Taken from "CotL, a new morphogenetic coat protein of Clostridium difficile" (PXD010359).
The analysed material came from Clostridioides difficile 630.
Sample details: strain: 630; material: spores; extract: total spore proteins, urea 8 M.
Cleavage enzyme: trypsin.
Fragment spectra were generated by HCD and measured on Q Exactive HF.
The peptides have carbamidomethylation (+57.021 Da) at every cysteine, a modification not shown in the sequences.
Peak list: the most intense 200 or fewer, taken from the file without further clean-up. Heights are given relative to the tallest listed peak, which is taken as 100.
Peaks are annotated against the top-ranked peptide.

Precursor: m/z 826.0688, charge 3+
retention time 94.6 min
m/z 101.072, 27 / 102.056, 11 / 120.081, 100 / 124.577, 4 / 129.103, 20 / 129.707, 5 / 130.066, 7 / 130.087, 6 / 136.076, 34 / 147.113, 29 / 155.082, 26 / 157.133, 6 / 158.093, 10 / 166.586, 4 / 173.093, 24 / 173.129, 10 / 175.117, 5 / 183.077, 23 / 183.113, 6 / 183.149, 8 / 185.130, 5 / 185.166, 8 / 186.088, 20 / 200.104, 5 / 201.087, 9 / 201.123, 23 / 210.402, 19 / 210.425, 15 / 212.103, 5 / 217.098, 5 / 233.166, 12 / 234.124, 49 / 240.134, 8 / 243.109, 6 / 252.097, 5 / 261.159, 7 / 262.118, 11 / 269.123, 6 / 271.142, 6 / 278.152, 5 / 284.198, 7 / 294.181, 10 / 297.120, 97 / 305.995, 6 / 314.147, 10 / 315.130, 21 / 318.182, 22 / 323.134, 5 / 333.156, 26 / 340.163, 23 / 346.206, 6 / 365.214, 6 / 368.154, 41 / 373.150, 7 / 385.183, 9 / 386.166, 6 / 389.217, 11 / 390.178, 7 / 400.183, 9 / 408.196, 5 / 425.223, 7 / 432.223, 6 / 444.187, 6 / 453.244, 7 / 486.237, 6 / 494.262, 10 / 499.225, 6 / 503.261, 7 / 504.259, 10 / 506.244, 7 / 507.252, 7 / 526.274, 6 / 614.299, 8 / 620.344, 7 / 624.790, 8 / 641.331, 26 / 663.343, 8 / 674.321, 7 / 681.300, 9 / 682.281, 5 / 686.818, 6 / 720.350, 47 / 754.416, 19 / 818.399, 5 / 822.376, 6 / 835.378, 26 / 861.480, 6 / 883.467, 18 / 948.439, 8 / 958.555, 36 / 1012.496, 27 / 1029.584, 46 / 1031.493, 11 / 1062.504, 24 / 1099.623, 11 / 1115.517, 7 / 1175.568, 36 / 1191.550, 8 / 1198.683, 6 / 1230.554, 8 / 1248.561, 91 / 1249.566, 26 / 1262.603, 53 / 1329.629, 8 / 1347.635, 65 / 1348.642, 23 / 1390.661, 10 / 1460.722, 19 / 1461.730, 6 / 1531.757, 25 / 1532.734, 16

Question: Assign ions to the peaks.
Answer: 101.07 is imm(Q); 102.06 is a1; 120.08 is imm(F); 129.10 is y1-H2O; 130.09 is y1-NH3; 147.11 is y1; 157.13 is AI-CO internal; 158.09 is AN-CO internal; 173.09 is a2; 183.08 is b2-H2O; 185.13 is AI internal; 186.09 is AN internal; 200.10 is AQ internal; 201.09 is b2; 243.11 is QN internal; 278.15 is y2; 284.20 is VAI internal; 297.12 is b3-H2O; 314.15 is NAQ internal; 315.13 is b3; 318.18 is AFV internal; 333.16 is NAF internal; 368.15 is b4-H2O; 385.18 is ANAQ internal; 386.17 is b4; 389.22 is AFVA internal; 400.18 is VGEN internal; 408.20 is y3-NH3; 425.22 is y3; 432.22 is NAFV internal; 526.27 is y4; 624.79 is y11++; 674.32 is y12++; 681.30 is b7-H2O; 682.28 is b7-NH3; 720.35 is y6; 835.38 is y7; 1062.50 is y9; 1191.55 is y10; 1230.55 is y11-H2O; 1248.56 is y11; 1249.57 is y11 13C; 1329.63 is y12-H2O; 1347.64 is y12; 1348.64 is y12 13C; 1460.72 is y13; 1461.73 is y13 13C; 1531.76 is y14

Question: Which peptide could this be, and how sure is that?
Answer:
1. EANAQNAFVAIVGENLDGHTFMK, almost certain

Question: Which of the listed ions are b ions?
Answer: b2, b3 and b4.

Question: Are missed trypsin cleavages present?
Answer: No site was missed.

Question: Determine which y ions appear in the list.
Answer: y1, y2, y3, y4, y6, y7, y9, y10, y11, y12, y13 and y14.